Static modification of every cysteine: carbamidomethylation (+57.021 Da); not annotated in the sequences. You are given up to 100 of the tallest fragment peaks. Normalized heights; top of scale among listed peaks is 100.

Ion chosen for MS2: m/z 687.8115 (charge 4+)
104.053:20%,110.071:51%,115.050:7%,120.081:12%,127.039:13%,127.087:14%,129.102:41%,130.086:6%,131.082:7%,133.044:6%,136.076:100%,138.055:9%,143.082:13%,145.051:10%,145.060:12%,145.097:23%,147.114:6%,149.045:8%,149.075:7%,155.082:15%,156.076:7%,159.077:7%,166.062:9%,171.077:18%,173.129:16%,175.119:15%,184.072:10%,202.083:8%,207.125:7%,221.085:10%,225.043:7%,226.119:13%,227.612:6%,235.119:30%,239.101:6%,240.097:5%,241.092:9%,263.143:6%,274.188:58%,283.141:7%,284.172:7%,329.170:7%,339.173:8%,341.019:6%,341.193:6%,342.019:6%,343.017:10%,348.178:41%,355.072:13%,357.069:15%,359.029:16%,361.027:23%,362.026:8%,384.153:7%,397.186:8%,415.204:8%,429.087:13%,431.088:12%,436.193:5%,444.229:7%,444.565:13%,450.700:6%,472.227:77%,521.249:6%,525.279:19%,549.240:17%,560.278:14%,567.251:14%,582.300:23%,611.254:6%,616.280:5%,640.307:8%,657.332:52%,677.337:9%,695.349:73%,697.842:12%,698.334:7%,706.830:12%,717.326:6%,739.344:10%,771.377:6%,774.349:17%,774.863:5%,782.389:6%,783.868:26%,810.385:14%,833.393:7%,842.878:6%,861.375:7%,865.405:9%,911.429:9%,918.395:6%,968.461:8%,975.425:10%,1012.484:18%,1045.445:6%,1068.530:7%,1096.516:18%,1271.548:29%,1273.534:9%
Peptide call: GTGSRGGSGGSGGSGGGNKPECNNPGNDVR via the M+2 peak [high, 90%]
PTMs: only the fixed ones; Molecular formula: C103H168N42O45S; Intensity explained: 18%; Bond coverage: 14 of 29; Observed mass: 2747.217 Da (M+2 peak)
Assignments: 131.082 a2; 133.044 imm. C(cam); 159.077 b2; 175.119 y1; 274.188 y2; 329.170 y6^2; 450.700 b12-H2O^2; 560.278 y5; 640.307 y6-NH3; 657.332 y6; 717.326 b9; 771.377 y7; 774.349 b10; 842.878 y16^2; 861.375 b11; 918.395 b12; 975.425 b13; 1045.445 y9; 1271.548 y11

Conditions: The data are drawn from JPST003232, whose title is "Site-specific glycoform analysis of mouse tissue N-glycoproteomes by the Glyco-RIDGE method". The biological source of the sample is Mus musculus. Tissue proteins digested, glycopeptides enriched and desialylated (sialidase), optionally fractionated on ODS; analysed on monolithic column nanoLC with LTQ Orbitrap Velos, data-dependent HCD. Conditions of this sample: material: stomach. Digested with trypsin. Mass spectrometer used: LTQ Orbitrap Velos.